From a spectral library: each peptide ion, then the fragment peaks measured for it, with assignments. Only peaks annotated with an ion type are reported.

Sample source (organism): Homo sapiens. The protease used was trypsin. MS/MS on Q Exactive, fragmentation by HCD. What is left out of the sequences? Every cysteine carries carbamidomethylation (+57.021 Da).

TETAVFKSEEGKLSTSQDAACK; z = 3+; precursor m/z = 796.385
129.102	76	y1-H2O
130.086	13	y1-NH3
147.113	26	y1
173.092	15	internal-TA
186.124	14	internal-GK
203.103	79	a2
231.098	86	b2
272.160	12	internal-TAV
276.170	13	internal-FK
307.143	36	y2
314.135	21	b3-H2O
332.145	26	b3
378.181	19	y3
385.171	30	b4-H2O
403.182	30	b4
449.217	33	y4
484.238	14	b5-H2O
502.251	11	b5
564.243	15	y5
710.869	15	b13++
719.686	22	y20+++
779.332	32	y7
790.379	23	prec-H2O+++
805.867	21	y15++
869.916	29	y16++
880.383	35	y8
943.450	51	y17++
967.414	100	y9
992.987	29	y18++
1028.503	24	y19++
1079.026	48	y20++
1080.499	58	y10
1122.533	14	b10
1265.620	11	y12
How sure: very high, 99%

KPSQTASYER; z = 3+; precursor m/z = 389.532
136.075	18	immonium Y
175.119	67	y1
226.155	22	b2
304.145	16	y5-H2O++
304.162	19	y2
467.224	33	y3
542.294	23	b5
554.256	100	y4
607.283	17	y5-H2O
How sure: very high, 99%

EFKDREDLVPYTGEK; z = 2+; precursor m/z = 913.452
129.102	10	y1-H2O
130.086	4	y1-NH3
147.113	9	y1
233.128	3	internal-PY-CO
261.123	4	internal-PY
276.155	3	y2
333.176	15	y3
362.171	5	internal-PYT
434.224	21	y4
520.240	6	b4
548.234	9	internal-PYTGE
597.288	4	y5
653.833	7	y11++
694.339	100	y6
793.406	5	y7
840.403	3	b14++
840.902	4	b14++ iso1
848.929	6	y14++
904.445	42	prec-H2O++
906.492	7	y8
920.409	14	b7
1015.482	3	b8-H2O
1033.493	15	b8
1104.566	20	a9
1114.550	13	b9-H2O
1132.561	92	b9
1306.665	4	y11
1364.686	6	a11
1392.678	11	b11
1475.716	5	b12-H2O
1493.722	4	b12
1550.744	5	b13
1679.783	6	b14
How sure: very high, 99%

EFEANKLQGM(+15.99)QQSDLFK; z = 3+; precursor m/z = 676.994
101.071	20	immonium Q
102.055	56	a1
120.081	72	immonium F
129.102	80	y1-H2O
130.086	20	y1-NH3
147.113	35	y1
243.145	14	internal-NK
249.123	100	a2
259.108	45	b2-H2O
277.118	21	b2
294.181	40	y2
388.150	34	b3-H2O
407.265	22	y3
427.265	11	internal-ANKL
459.186	12	b4-H2O
609.324	39	y5
719.869	12	y12++
720.364	21	y12++ iso1
737.382	26	y6
776.890	15	y13++
812.411	35	y14++
844.931	13	y15-CH4SO++
848.412	24	y7-NH3
865.441	22	y7
868.423	13	y15-NH3++
876.932	15	y15++
1005.498	26	y9-CH4SO
1069.497	37	y9
1180.530	14	y10-NH3
1197.555	17	y10
1246.638	14	y11-CH4SO
1310.639	19	y11
How sure: very high, 99%

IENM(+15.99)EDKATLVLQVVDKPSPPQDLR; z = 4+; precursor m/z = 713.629
175.119	7	y1
200.139	6	internal-KA
215.139	19	a2
226.118	11	internal-PQ
228.134	6	internal-QV
242.150	16	internal-LQ
243.134	13	b2
244.129	16	internal-DK
288.203	45	y2
341.218	13	internal-VLQ
363.200	12	y6++
515.728	9	b9-H2O++
519.290	12	y9++
524.734	6	b9++
572.270	10	b10-H2O++
576.803	5	y10++
581.276	6	b10++
626.338	15	y11++
628.339	12	y5
630.810	6	b11++
675.871	22	y12++
725.393	20	y6
730.895	7	y13-H2O++
731.390	19	y13-NH3++
739.901	18	y13++
796.442	26	y14++
812.425	8	y7
845.976	11	y15++
909.477	100	y8
1030.449	9	b9-H2O
1037.572	12	y9
1048.459	14	b9
1152.598	13	y10
1161.544	16	b10
1251.667	7	y11
1260.613	10	b11
How sure: very high, 99%